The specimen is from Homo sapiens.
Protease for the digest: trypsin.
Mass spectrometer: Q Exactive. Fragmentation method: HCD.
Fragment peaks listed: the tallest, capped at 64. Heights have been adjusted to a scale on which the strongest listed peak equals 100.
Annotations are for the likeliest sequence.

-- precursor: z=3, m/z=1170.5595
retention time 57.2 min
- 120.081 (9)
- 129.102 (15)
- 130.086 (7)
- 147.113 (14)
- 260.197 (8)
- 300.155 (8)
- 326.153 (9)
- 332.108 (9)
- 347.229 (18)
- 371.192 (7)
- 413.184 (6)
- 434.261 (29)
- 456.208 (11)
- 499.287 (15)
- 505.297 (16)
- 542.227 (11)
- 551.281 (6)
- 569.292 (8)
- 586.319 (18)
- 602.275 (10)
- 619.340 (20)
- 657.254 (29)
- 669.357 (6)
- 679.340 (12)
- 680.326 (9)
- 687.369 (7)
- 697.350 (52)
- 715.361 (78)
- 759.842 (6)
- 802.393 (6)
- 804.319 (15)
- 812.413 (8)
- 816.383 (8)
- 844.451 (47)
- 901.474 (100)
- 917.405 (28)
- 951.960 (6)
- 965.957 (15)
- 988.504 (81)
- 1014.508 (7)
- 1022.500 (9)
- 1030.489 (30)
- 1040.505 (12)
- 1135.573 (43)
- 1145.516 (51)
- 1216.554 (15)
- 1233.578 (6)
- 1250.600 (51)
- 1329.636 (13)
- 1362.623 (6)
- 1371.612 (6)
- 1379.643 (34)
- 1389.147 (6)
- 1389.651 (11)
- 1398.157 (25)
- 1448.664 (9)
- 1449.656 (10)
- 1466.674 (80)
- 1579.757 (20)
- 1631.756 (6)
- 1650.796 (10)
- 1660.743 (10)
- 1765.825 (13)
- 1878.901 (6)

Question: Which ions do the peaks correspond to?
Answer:
* 147.113 = y1
* 260.197 = y2
* 347.229 = y3
* 434.261 = y4
* 505.297 = y5
* 619.340 = y6
* 844.451 = y8
* 901.474 = y9
* 988.504 = y10
* 1135.573 = y11
* 1250.600 = y12
* 1379.643 = y13
* 1466.674 = y14
* 1579.757 = y15
* 1650.796 = y16
* 1765.825 = y17
* 1878.901 = y18
* 1398.157 = y26++
* 602.275 = b5
* 715.361 = b6
* 812.413 = b7
* 1040.505 = b9
* 1371.612 = b12
* 759.842 = b13++
* 1631.756 = b14
* 816.383 = b14++
* 965.957 = b17++
* 1022.500 = b18++
* 129.102 = y1-H2O
* 130.086 = y1-NH3
* 1233.578 = y12-NH3
* 1362.623 = y13-NH3
* 1448.664 = y14-H2O
* 1449.656 = y14-NH3
* 1389.147 = y26-H2O++
* 1389.651 = y26-NH3++
* 456.208 = b4-H2O
* 697.350 = b6-H2O
* 687.369 = a6
* 300.155 = internal LDA
* 326.153 = internal PPM
* 332.108 = internal SED
* 371.192 = internal EQL
* 413.184 = internal PPMS
* 499.287 = internal KEQL
* 542.227 = internal PPMSE
* 657.254 = internal PPMSED
* 120.081 = F immonium

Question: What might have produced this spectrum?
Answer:
- ESKEQLPPMSEDFLLDALSEDFSGPQNASSLK 99%

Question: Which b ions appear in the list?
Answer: b5, b6, b7, b9, b12, b13, b14, b17 and b18.

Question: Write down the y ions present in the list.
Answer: y1, y2, y3, y4, y5, y6, y8, y9, y10, y11, y12, y13, y14, y15, y16, y17, y18 and y26.

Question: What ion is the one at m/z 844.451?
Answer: Peak at m/z 844.451, assigned y8: the last 8 residues (PQNASSLK), charge 1+.